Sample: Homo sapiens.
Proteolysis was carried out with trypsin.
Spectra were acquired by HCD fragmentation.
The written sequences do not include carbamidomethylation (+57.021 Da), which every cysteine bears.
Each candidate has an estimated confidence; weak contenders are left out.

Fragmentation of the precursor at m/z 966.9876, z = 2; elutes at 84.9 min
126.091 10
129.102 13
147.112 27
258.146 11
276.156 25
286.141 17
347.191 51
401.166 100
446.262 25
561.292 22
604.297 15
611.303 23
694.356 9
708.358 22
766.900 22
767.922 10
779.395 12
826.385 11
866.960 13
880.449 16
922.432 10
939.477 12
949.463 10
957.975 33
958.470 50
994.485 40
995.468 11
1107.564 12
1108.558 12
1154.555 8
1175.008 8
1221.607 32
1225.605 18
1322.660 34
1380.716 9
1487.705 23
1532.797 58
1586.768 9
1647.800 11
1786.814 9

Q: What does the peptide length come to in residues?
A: Number of residues: 17.

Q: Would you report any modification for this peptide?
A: Yes, acetylation on the N-terminus.

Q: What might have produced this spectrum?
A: (+42.01)-KDDPLTNLNTAFDVAEK (prob. 90%)

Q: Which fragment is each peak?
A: y(1)-H2O+ 129.102 | y(1)+ 147.112 | a(2)+ 258.146 | y(2)+ 276.156 | b(2)+ 286.141 | y(3)+ 347.191 | b(3)+ 401.166 | y(4)+ 446.262 | y(5)+ 561.292 | b(11)-H2O++ 604.297 | b(5)+ 611.303 | y(6)+ 708.358 | y(14)++ 766.900 | y(7)+ 779.395 | b(7)+ 826.385 | y(8)+ 880.449 | b(8)+ 939.477 | prec-H2O++ 957.975 | prec-NH3++ 958.470 | y(9)+ 994.485 | y(10)+ 1107.564 | b(10)+ 1154.555 | y(11)+ 1221.607 | b(11)+ 1225.605 | y(12)+ 1322.660 | b(13)+ 1487.705 | y(14)+ 1532.797 | b(14)+ 1586.768 | y(15)+ 1647.800

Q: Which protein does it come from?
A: Alpha-actinin-1 (ACTN1, P12814), residues 198 to 214.

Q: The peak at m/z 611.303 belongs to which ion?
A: m/z 611.303 is assigned as b(5)+, that is, the first 5 residues (KDDPL), charge 1+.

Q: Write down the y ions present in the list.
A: y1, y2, y3, y4, y5, y6, y7, y8, y9, y10, y11, y12, y14 and y15.